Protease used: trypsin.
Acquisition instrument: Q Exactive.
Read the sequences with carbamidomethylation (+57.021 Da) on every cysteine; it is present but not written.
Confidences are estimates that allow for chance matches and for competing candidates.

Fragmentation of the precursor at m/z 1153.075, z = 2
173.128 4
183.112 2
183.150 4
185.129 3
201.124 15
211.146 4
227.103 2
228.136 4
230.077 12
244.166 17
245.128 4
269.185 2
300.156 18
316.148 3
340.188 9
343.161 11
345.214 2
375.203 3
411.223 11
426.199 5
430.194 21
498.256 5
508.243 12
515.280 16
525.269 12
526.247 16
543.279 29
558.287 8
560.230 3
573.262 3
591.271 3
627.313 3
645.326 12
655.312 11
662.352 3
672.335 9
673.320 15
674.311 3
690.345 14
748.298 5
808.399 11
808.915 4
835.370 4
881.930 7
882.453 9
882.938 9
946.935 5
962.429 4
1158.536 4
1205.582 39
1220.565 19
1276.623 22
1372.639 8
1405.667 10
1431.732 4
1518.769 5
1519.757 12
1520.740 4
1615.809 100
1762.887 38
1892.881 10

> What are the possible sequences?
#1 TVDNIFPLEAPFCDIDLTPK - 99%

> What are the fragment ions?
  244.166 y2
  345.214 y3
  1205.582 y10
  1276.623 y11
  1405.667 y12
  1518.769 y13
  1615.809 y14
  808.399 y14(2+)
  1762.887 y15
  881.930 y15(2+)
  201.124 b2
  316.148 b3
  430.194 b4
  543.279 b5
  690.345 b6
  183.112 b2-18
  525.269 b5-18
  526.247 b5-17
  672.335 b6-18
  673.320 b6-17
  173.128 a2
  515.280 a5
  662.352 a6
  183.150 internal PL-28
  211.146 internal PL
  228.136 internal NI
  230.077 internal DN
  245.128 internal FP
  340.188 internal PLE
  343.161 internal DNI
  375.203 internal NIF
  411.223 internal PLEA
  748.298 internal PFCDID

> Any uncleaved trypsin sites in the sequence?
None were missed.

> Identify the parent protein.
Solute-binding protein family 5 domain-containing protein (THAPSDRAFT_bd938, B8LEL7, Thalassiosira pseudonana), residues 539 to 558.

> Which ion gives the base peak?
Peak at m/z 1615.809, assigned y14: the last 14 residues (PLEAPFCDIDLTPK), charge 1+.

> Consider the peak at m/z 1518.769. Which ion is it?
The peak at m/z 1518.769 is y13: the last 13 residues (LEAPFCDIDLTPK), charge 1+.